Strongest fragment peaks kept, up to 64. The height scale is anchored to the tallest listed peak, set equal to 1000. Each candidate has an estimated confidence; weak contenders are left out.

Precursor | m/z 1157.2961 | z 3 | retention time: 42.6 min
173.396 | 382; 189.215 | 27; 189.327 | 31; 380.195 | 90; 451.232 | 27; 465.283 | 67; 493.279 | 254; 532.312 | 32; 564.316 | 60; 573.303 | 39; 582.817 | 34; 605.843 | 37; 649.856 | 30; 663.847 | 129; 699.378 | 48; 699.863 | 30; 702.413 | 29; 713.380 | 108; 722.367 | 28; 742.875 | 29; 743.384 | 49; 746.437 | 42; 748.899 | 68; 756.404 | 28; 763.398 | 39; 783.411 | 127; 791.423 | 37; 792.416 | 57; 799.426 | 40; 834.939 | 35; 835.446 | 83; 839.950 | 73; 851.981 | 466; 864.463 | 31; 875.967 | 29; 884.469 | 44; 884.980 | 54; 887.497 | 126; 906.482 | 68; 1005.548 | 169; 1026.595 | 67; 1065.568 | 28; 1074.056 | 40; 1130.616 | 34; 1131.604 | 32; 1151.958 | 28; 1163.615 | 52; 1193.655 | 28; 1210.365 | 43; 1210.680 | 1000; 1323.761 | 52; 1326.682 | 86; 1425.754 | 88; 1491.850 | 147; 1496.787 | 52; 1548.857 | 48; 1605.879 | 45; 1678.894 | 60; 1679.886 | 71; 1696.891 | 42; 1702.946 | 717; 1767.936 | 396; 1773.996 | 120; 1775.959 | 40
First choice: LSHQQQLAVSAYVASLAPGGPAIPSPNLGLANLSK (0.99)
PTMs: none
Theoretical neutral mass: 3468.8729 Da
Precursor error: -1.9 ppm
Explained intensity: 82%
Bond coverage: 21 of 34
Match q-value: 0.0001
From protein: Menaquinol-cytochrome c reductase cytochrome c subunit (qcrC, A0A0D8FWD7)
Organism: Ferrimicrobium acidiphilum
Measured neutral mass: 3468.866 Da
Residues the ladder does not order: S2-Q6, S10-A11, P21-A22, P24-S25, N27-L28, G29-L30, A31-K35
Fragment matches: 380.195 int(PGGPA); 465.283 y(9)²⁺; 493.279 int(PGGPAI); 532.312 y(5); 573.303 b(11)-H2O²⁺; 605.843 y(12)²⁺; 663.847 b(12)²⁺; 702.413 y(7); 713.380 b(13)²⁺; 722.367 b(6); 746.437 y(15)²⁺; 748.899 b(14)²⁺; 783.411 b(15)-H2O²⁺; 792.416 b(15)²⁺; 835.446 b(7); 839.950 b(16)-H2O²⁺; 851.981 y(18)²⁺; 875.967 b(17)-NH3²⁺; 884.469 b(17)²⁺; 887.497 y(19)²⁺; 906.482 b(8); 1005.548 b(9); 1026.595 y(10); 1065.568 b(22)-NH3²⁺; 1074.056 b(22)²⁺; 1130.616 b(23)²⁺; 1163.615 b(11); 1193.655 y(12)-NH3; 1210.680 y(12); 1323.761 y(13); 1326.682 b(12); 1425.754 b(13); 1491.850 y(15); 1496.787 b(14); 1548.857 y(16); 1605.879 y(17); 1678.894 y(34)²⁺; 1679.886 b(16)-NH3; 1696.891 b(16); 1702.946 y(18); 1767.936 b(17); 1773.996 y(19)

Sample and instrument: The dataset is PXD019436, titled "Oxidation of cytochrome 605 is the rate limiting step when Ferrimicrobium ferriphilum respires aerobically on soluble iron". Sample source (organism): Ferrimicrobium acidiphilum DSM 19497. Conditions of this sample: run type: fraction series; strain: DSM 19497; material: cells; fraction: basic reverse phase fraction 06. Enzyme: trypsin. Spectra were acquired by HCD fragmentation; the instrument was Orbitrap Fusion.